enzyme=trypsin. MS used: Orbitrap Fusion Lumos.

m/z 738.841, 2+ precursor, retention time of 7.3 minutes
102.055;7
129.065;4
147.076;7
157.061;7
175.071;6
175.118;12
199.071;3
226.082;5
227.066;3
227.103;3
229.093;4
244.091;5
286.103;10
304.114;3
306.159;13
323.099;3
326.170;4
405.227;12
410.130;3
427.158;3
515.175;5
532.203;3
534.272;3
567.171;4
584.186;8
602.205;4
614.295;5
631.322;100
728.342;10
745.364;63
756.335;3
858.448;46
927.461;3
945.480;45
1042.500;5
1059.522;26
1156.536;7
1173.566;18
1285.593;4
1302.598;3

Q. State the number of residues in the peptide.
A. Residue count: 13.

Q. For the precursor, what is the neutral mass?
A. 1475.667 Da = 2 × (m/z − 1.00728).

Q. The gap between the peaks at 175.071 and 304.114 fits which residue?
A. The residue matching the gap of 129.043 is glutamate (E), residue mass 129.043.

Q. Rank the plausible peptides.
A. SSENNSLNPEVMR 0.99

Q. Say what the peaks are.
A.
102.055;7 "E immonium"
129.065;4 "?"
147.076;7 "a2"
157.061;7 "b2-H2O"
175.071;6 "b2"
175.118;12 "y1"
199.071;3 "?"
226.082;5 "EN-H2O internal"
227.066;3 "?"
227.103;3 "PE internal"
229.093;4 "NN internal"
244.091;5 "EN internal"
286.103;10 "b3-H2O"
304.114;3 "b3"
306.159;13 "y2"
323.099;3 "?"
326.170;4 "PEV internal"
405.227;12 "y3"
410.130;3 "?"
427.158;3 "?"
515.175;5 "b5-NH3"
532.203;3 "b5"
534.272;3 "y4"
567.171;4 "?"
584.186;8 "?"
602.205;4 "b6-NH3"
614.295;5 "y5-NH3"
631.322;100 "y5"
728.342;10 "y6-NH3"
745.364;63 "y6"
756.335;3 "?"
858.448;46 "y7"
927.461;3 "y8-H2O"
945.480;45 "y8"
1042.500;5 "y9-NH3"
1059.522;26 "y9"
1156.536;7 "y10-NH3"
1173.566;18 "y10"
1285.593;4 "?"
1302.598;3 "y11"

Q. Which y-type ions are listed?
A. y1, y2, y3, y4, y5, y6, y7, y8, y9, y10 and y11.

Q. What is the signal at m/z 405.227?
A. The m/z 405.227 peak is y3, meaning the last 3 residues (VMR), charge 1+.